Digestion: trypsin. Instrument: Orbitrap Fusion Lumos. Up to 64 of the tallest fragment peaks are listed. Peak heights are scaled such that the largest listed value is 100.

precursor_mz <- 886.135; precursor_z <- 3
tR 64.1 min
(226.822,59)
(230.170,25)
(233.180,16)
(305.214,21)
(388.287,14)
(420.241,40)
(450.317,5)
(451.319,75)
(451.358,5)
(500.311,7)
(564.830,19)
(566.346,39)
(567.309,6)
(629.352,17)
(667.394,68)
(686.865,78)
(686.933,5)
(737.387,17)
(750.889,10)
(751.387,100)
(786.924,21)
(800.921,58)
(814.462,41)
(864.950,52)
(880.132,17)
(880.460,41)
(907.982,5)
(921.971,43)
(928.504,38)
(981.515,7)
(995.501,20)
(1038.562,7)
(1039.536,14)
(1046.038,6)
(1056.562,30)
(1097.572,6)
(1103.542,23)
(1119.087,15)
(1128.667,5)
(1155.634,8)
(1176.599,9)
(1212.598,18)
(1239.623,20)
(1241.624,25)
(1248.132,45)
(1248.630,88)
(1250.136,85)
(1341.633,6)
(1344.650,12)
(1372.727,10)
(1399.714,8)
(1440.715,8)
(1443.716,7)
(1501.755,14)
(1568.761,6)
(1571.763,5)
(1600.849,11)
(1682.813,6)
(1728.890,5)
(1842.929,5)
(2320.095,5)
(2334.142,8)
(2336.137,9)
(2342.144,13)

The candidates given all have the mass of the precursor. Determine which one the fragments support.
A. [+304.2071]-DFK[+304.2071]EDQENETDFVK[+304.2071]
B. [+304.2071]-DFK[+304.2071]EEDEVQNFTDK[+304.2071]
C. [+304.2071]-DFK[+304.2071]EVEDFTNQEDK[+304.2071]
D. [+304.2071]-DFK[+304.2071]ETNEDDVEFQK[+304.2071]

[+304.2071]-DFK[+304.2071]EEDEVQNFTDK[+304.2071] (B). For the b and y ions, the match counts are 9 for A, 26 for B, 11 for C and 8 for D.

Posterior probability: 0.99
Fragment annotation: tag ion (305.21), b1 (420.24), y1 (451.32), b3²⁺ (500.31), b4²⁺ (564.83), y2 (566.35), b2 (567.31), b5²⁺ (629.35), y3 (667.39), b6²⁺ (686.87), b7²⁺ (751.39), b8²⁺ (800.92), y4 (814.46), b9²⁺ (864.95), precursor-H2O³⁺ (880.13), precursor-NH3³⁺ (880.46), b10²⁺ (921.97), y5 (928.50), b11²⁺ (995.50), y6-H2O (1038.56), y6-NH3 (1039.54), b12²⁺ (1046.04), y6 (1056.56), b13²⁺ (1103.54), y13²⁺ (1119.09), y7 (1155.63), b6 (1372.73), y9 (1399.71), b7 (1501.76), b9 (1728.89), b10 (1842.93)